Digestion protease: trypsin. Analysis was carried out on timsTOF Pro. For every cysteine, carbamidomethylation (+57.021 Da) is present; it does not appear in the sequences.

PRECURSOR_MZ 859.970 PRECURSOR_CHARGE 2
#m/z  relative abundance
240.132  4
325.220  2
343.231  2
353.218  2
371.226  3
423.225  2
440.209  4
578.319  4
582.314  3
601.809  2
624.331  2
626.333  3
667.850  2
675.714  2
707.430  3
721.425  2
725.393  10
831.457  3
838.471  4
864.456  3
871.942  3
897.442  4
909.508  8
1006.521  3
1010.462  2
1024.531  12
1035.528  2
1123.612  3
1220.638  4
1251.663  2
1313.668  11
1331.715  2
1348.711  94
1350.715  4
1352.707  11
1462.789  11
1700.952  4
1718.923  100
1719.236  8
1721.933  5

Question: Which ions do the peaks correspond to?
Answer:
| m/z | ion |
|---|---|
| 240.132 | b3-H2O |
| 343.231 | a4 |
| 353.218 | b4-H2O |
| 371.226 | b4 |
| 440.209 | internal-PQVD |
| 578.319 | y5 |
| 624.331 | internal-PQVDAI |
| 626.333 | y11++ |
| 725.393 | y6 |
| 831.457 | y15++ |
| 838.471 | y7 |
| 909.508 | y8 |
| 1006.521 | y9-H2O |
| 1024.531 | y9 |
| 1251.663 | y11 |
| 1348.711 | y12 |
| 1718.923 | prec |

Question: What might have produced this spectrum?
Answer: GLSIPQVDAIFSSTRK 0.99

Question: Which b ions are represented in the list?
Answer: b4.

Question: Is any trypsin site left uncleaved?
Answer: Cleavage was missed after R15, for a total of 1.